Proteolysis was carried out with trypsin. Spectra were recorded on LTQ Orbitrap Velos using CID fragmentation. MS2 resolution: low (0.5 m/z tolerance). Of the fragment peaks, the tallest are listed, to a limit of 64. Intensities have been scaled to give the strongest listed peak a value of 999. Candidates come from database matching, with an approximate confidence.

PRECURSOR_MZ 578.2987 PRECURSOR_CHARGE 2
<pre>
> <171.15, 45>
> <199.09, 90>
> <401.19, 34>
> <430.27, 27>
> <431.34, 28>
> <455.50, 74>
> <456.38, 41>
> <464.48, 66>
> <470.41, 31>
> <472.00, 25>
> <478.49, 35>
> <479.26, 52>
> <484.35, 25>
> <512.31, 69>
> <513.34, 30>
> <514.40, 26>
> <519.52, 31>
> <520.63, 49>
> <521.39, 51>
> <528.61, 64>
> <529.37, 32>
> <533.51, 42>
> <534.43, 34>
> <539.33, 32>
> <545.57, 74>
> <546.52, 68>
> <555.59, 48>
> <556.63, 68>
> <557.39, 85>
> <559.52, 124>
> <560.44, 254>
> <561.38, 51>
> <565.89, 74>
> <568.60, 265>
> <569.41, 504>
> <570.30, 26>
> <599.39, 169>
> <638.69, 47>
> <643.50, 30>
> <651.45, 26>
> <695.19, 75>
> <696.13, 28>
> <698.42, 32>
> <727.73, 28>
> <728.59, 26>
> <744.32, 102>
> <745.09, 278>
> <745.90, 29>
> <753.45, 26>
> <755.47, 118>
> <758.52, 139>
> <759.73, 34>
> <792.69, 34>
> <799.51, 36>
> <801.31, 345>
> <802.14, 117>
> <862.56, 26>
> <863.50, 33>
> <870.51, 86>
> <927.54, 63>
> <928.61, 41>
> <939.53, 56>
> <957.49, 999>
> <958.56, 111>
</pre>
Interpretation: VVSDGVSTTYK [confident, 99%]
PTMs: none
Chemical formula: C50H82N12O19
Ions assigned:
a2: 171.15
b2: 199.09
b4: 401.19
a5: 430.27
y9++: 479.26
y4: 512.31
y4 isotope: 513.34
b6-H2O: 539.33
b6: 557.39
precursor-H2O++: 569.41
y5: 599.39
y6: 698.42
y7: 755.47
y8: 870.51
y9-H2O: 939.53
y9: 957.49
y9 isotope: 958.56